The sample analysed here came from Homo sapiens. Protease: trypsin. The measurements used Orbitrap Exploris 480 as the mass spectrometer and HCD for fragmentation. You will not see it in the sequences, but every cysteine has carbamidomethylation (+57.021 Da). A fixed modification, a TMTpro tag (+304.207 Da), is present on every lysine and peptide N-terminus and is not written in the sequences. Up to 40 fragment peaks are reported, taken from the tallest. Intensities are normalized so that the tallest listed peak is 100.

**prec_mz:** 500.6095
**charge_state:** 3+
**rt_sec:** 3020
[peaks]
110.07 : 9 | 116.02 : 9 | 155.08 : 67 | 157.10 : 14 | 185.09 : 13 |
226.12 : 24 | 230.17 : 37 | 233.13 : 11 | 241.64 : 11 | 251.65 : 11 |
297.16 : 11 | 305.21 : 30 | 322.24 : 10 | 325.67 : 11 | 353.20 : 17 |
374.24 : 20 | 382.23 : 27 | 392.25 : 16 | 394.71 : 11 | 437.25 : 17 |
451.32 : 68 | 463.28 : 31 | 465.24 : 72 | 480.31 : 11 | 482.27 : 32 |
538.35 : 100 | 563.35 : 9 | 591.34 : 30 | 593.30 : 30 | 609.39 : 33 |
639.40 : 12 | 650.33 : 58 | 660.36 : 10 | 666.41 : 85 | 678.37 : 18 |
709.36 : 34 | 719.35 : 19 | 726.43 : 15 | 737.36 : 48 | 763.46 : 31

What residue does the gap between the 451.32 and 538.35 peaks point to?
The separation is 87.03, consistent with serine (S) at residue mass 87.03.

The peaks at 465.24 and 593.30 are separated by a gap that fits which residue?
Subtraction gives 128.06, which matches the residue mass of glutamine (Q) (128.06).

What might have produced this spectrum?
{"CQGSPGASK": "firm"}

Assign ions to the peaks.
451.32	y1
538.35	y2
609.39	y3
666.41	y4
763.46	y5
382.23	y5^2+
465.24	b1
593.30	b2
650.33	b3
737.36	b4
719.35	b4-H2O
437.25	a1
709.36	a4
155.08	int PG
157.10	int SP-CO
185.09	int SP
226.12	int PGA
305.21	intact tag
Looks chimeric with: SAQSPSTSK [z=3] - b2 463.28, b3 591.34, y3 639.40, b4 678.37, y4 726.43